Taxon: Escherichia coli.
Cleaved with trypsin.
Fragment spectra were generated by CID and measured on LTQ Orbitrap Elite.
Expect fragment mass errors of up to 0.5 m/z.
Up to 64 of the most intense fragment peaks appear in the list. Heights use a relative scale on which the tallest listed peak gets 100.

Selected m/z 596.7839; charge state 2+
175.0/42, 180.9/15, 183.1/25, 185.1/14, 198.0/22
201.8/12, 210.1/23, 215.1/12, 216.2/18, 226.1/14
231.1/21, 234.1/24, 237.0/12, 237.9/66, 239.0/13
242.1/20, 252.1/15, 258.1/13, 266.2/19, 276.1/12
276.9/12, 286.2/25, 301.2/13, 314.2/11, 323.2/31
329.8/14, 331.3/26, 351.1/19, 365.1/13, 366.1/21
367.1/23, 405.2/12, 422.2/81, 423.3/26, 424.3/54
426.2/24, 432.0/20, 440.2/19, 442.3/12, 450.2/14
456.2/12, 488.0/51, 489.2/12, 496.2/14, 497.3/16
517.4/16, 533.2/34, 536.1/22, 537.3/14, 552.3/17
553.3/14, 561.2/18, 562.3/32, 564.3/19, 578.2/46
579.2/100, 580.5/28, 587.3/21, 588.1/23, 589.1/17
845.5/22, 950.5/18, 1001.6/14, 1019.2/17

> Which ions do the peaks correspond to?
175.0 y1, 185.1 b2-NH3, 442.3 b4-H2O, 314.2 b3-NH3 or y2-NH3, 331.3 y2 or b3, 588.1 parent-H2O 2+

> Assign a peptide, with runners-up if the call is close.
* NSEEEVSSRR: highly likely, 95%

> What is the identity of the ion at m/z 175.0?
m/z 175.0: y1, the last residue (R), charge 1+.

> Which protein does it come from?
Cell division protein FtsQ (ftsQ, P06136), residues 10 to 19.